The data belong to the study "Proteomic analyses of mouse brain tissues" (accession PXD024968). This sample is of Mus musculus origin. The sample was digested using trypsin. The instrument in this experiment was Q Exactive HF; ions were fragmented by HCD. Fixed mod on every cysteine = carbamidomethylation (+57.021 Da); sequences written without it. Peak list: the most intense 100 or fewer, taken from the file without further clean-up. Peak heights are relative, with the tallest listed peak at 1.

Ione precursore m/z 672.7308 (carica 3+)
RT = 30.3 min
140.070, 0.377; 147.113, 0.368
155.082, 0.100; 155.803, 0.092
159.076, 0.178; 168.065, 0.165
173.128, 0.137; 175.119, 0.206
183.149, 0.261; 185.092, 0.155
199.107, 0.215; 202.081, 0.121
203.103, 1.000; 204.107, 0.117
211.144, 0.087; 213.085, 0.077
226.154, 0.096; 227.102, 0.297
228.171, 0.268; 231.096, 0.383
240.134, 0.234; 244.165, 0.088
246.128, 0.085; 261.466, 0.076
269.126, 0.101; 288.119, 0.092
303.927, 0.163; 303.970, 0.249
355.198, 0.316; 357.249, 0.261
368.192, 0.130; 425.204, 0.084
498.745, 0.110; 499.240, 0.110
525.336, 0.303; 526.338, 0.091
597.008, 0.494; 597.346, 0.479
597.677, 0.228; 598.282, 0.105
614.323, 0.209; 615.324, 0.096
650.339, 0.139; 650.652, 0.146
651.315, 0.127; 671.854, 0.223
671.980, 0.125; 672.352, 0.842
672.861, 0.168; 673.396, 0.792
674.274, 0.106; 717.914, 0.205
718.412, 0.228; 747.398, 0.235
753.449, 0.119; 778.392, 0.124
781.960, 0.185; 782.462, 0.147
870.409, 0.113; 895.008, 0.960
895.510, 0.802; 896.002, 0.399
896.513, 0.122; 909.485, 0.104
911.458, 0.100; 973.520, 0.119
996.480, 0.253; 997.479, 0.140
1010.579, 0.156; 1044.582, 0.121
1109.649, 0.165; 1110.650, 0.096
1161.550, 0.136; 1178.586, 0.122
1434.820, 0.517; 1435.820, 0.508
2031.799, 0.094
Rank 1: KVPEKPEVVEKVEPAPLK
Chance of being right: 98%
Modifications: none; Molecular formula: C93H158N22O27; Bonds covered: 9 of 17; Organism: Mus musculus; Precursor neutral mass: 2015.171 Da
Assignments:
895.008  y_16²⁺
895.510  y_16²⁺+i
1434.820  y_13
1435.820  y_13+i
597.008  y_16³⁺
597.346  y_16³⁺+i
147.113  y_1
355.198  internal-PEK
525.336  y_5
228.171  b_2
357.249  y_3
597.677  y_16³⁺+2i
718.412  y_13²⁺+i
717.914  y_13²⁺
781.960  y_14²⁺
1109.649  y_10
1010.579  y_9
782.462  y_14²⁺+i
753.449  y_7
1110.650  y_10+i
526.338  y_5+i
211.144  b_2-NH3